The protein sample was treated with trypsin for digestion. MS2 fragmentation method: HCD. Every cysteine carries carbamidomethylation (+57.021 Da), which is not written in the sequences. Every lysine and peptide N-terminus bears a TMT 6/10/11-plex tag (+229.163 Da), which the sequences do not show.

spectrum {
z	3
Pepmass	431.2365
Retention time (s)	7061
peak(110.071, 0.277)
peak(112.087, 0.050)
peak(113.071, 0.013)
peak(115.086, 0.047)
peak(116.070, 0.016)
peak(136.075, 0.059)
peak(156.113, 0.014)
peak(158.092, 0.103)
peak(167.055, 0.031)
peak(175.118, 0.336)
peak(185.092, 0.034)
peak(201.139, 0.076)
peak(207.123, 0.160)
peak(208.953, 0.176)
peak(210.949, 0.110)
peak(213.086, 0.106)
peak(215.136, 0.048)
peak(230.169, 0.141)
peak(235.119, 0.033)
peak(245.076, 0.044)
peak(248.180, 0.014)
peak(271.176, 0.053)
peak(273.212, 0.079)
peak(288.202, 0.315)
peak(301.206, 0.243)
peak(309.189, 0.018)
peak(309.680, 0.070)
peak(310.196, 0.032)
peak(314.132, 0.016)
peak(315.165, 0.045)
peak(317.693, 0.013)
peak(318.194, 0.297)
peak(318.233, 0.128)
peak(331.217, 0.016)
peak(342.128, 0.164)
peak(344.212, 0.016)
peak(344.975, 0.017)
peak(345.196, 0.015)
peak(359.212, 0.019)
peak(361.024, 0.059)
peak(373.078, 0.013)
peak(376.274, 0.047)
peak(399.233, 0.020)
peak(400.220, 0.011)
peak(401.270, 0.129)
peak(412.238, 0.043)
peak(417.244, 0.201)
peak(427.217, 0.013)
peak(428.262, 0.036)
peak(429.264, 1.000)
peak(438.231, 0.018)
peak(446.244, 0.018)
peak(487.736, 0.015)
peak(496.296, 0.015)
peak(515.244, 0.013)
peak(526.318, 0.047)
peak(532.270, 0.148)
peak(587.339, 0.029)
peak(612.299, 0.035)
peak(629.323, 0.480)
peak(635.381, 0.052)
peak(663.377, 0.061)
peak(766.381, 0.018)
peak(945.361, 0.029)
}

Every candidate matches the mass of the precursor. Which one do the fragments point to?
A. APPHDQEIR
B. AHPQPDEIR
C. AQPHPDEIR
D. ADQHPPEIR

The peptide is AQPHPDEIR (C). How many b and y ions match? 5 for A, 9 for B, 12 for C and 5 for D.

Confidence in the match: very strong
Interpreted peaks: 175.118 y1; 288.202 y2; 417.244 y3; 532.270 y4; 629.323 y5; 315.165 y5^2; 766.381 y6; 301.206 b1; 429.264 b2; 526.318 b3; 663.377 b4; 438.231 b6^2; 158.092 y1-NH3; 271.176 y2-NH3; 399.233 y3-H2O; 400.220 y3-NH3; 515.244 y4-NH3; 612.299 y5-NH3; 487.736 y8-NH3^2; 412.238 b2-NH3; 273.212 a1; 401.270 a2; 635.381 a4; 185.092 internal-PD-CO; 207.123 internal-PH-CO; 213.086 internal-PD; 235.119 internal-PH; 245.076 internal-DE; 342.128 internal-PDE; 110.071 Imm-H; 112.087 Imm-R-NH3; 230.169 tag ion